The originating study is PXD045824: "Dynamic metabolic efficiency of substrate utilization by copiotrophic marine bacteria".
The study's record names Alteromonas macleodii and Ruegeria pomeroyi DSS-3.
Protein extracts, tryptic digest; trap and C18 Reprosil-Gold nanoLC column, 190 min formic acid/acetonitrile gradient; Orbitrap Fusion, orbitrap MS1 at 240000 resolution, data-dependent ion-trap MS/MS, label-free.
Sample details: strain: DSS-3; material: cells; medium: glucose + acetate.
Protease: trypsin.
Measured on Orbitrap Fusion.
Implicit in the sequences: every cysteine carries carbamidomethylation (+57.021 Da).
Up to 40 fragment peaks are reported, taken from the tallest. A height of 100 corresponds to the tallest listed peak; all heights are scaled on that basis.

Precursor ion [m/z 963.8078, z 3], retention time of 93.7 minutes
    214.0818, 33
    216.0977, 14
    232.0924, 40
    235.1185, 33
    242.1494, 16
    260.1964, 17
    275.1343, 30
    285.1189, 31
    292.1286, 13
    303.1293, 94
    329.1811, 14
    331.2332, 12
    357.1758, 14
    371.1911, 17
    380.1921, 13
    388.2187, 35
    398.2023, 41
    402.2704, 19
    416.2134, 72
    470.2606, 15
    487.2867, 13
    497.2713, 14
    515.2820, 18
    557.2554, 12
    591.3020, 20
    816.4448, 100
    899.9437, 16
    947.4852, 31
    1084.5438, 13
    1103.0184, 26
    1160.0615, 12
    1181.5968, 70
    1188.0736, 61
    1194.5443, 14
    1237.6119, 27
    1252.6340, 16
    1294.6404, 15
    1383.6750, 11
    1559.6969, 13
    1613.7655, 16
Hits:
1. SSGALVGLYQDGKTEMAPHMPTSEAALK, 0.99
PTMs: none; Elemental formula: C124H201N33O42S2; Share of listed intensity explained: 90%; Protein: Polyamine ABC trasnporter, periplasmic polyamine-binding protein (SPO3473, Q5LMT9); Residues whose order the peaks leave open: S1-G3, G7-L8, Y9-D11, G12-K13, T14-E15, P21-E24, L27-K28
Peak labels:
    214.0818, 33 [b3-H2O]
    216.0977, 14 [int SGA]
    232.0924, 40 [b3]
    235.1185, 33 [int PH]
    242.1494, 16 [int GAL]
    260.1964, 17 [y2]
    275.1343, 30 [a4]
    285.1189, 31 [b4-H2O]
    292.1286, 13 [int YQ]
    303.1293, 94 [b4]
    329.1811, 14 [int SGAL]
    331.2332, 12 [y3]
    357.1758, 14 [?]
    371.1911, 17 [?]
    380.1921, 13 [?]
    388.2187, 35 [a5]
    398.2023, 41 [b5-H2O]
    402.2704, 19 [y4]
    416.2134, 72 [b5]
    470.2606, 15 [?]
    487.2867, 13 [a6]
    497.2713, 14 [b6-H2O]
    515.2820, 18 [b6]
    557.2554, 12 [int PTSEAA]
    591.3020, 20 [y11²⁺]
    816.4448, 100 [y8]
    899.9437, 16 [y17²⁺]
    947.4852, 31 [y9]
    1084.5438, 13 [y10]
    1103.0184, 26 [y20²⁺]
    1160.0615, 12 [?]
    1181.5968, 70 [y11]
    1188.0736, 61 [y22²⁺]
    1194.5443, 14 [?]
    1237.6119, 27 [y23²⁺]
    1252.6340, 16 [y12]
    1294.6404, 15 [?]
    1383.6750, 11 [y13]
    1559.6969, 13 [?]
    1613.7655, 16 [y15]